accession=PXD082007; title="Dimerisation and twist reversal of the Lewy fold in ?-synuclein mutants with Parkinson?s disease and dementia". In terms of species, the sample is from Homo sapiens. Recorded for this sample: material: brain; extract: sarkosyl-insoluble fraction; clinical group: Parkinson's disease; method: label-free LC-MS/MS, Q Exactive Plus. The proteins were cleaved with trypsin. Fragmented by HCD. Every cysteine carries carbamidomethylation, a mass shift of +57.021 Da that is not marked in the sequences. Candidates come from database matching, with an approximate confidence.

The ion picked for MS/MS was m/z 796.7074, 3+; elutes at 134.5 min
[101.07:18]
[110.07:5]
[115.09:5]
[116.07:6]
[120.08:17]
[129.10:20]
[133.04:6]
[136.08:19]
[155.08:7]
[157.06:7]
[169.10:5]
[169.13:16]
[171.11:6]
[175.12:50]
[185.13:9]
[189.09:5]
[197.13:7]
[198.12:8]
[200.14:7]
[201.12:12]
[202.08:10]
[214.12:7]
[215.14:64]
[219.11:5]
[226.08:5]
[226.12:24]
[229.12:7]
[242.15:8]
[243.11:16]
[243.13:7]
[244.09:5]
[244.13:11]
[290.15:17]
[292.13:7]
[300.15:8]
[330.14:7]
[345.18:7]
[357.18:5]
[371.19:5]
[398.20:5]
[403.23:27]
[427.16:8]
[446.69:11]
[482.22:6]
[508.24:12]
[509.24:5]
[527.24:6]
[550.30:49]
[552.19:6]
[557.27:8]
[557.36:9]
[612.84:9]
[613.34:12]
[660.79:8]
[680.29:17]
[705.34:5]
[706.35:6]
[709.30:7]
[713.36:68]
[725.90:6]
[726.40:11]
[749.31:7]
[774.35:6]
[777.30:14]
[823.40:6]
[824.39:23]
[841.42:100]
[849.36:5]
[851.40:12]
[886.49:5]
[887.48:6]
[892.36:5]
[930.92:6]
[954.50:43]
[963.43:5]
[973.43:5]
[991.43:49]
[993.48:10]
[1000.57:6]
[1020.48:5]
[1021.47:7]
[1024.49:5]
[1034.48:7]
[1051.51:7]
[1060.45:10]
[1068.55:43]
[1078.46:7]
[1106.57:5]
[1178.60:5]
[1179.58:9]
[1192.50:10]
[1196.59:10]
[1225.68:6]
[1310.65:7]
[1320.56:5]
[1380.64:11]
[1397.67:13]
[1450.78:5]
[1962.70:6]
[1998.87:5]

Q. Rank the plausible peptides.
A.
1. KDTYGDDPVSNQNIQYFLDR (secure)

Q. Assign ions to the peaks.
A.
immonium Q	101.07
immonium F	120.08
immonium Y	136.08
internal PV-CO	169.13
y1	175.12
internal PV	197.13
internal LD-CO	201.12
internal SN	202.08
b2-H2O	226.12
internal LD	229.12
internal IQ	242.15
internal NQ	243.11
b2	244.13
y2	290.15
internal QY	292.13
internal SNQ	330.14
b3	345.18
internal PVSN	398.20
y3	403.23
b8^2	446.69
b4	508.24
y4	550.30
b12^2	660.79
b6	680.29
b13-NH3^2	709.30
y5	713.36
b14^2	774.35
b7-H2O	777.30
y6-H2O	823.40
y6-NH3	824.39
y6	841.42
b8	892.36
y7	954.50
a9	963.43
b9-H2O	973.43
b9	991.43
y8-NH3	1051.51
b10-H2O	1060.45
y8	1068.55
b10	1078.46
y9-H2O	1178.60
y9-NH3	1179.58
b11	1192.50
y10	1310.65
b12	1320.56
y11-NH3	1380.64
y11	1397.67

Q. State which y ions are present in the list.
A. y1, y2, y3, y4, y5, y6, y7, y8, y10 and y11.